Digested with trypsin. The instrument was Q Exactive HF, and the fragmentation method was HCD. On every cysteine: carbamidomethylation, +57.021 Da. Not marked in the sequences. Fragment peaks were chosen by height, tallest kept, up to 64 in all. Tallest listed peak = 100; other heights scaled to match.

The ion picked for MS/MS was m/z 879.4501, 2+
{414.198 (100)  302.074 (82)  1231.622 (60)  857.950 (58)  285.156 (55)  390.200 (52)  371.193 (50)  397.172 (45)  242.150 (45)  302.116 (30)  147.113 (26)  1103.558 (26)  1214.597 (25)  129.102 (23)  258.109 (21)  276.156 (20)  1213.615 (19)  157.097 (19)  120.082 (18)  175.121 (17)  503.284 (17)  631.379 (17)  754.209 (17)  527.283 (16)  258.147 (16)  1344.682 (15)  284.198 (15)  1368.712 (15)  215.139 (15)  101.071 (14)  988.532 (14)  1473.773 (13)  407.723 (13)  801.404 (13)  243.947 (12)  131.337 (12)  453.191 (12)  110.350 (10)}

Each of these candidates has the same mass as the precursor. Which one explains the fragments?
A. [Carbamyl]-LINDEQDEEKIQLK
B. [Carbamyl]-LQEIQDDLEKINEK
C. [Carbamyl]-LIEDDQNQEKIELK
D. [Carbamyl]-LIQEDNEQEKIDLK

B = [Carbamyl]-LQEIQDDLEKINEK.

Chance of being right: 90%
Assignments:
414.198 → b3
1231.622 → y10
285.156 → b2
390.200 → y3
371.193 → QEI internal
397.172 → b3-NH3
242.150 → IQ internal
147.113 → y1
1103.558 → y9
1214.597 → y10-NH3
129.102 → a1
258.109 → QE internal
276.156 → y2
1213.615 → y10-H2O
157.097 → b1
503.284 → y4
631.379 → y5
527.283 → b4
258.147 → y2-H2O
1368.712 → b11
101.071 → imm Q
988.532 → y8
801.404 → y13(2+)